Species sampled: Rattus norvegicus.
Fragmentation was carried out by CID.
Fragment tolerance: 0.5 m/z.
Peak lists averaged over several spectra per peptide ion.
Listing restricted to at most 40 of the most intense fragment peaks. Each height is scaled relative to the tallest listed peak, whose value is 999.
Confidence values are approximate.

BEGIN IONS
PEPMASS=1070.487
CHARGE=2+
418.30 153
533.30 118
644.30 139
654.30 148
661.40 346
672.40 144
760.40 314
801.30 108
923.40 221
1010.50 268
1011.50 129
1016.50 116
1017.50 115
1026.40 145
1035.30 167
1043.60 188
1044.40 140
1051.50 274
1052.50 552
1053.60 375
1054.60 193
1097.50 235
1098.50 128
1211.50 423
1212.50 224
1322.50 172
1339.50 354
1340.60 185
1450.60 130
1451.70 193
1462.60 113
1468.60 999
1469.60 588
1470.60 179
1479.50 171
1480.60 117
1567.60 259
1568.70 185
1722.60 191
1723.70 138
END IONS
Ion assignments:
418.30 → y(4)
533.30 → y(5)
644.30 → a(6) or y(6)-NH3
654.30 → b(6)-H2O
661.40 → y(6)
672.40 → b(6)
760.40 → y(7)
801.30 → b(7)
923.40 → y(8)
1010.50 → y(9)
1011.50 → y(9) iso1
1026.40 → b(9)-NH3
1043.60 → b(9)
1044.40 → b(9) iso1
1097.50 → y(10)
1098.50 → y(10) iso1
1211.50 → y(11)
1212.50 → y(11) iso1
1322.50 → y(12)-NH3
1339.50 → y(12)
1340.60 → y(12) iso1
1450.60 → y(13)-H2O
1451.70 → a(13) or y(13)-NH3
1462.60 → b(13)-NH3
1468.60 → y(13)
1469.60 → y(13) iso1
1479.50 → b(13)
1480.60 → b(13) iso1
1567.60 → y(14)
1568.70 → y(14) iso1
1722.60 → b(15)
1723.70 → b(15) iso1
Shortlist:
  TQDDLVEQNSSYVQDSPSK: 99%
Theoretical neutral mass: 2138.9604 Da; Bonds covered: 11 of 18; Protein match: mRNA cap guanine-N(7) methyltransferase (Rnmt, Q5U2U7); Position in protein: 43-61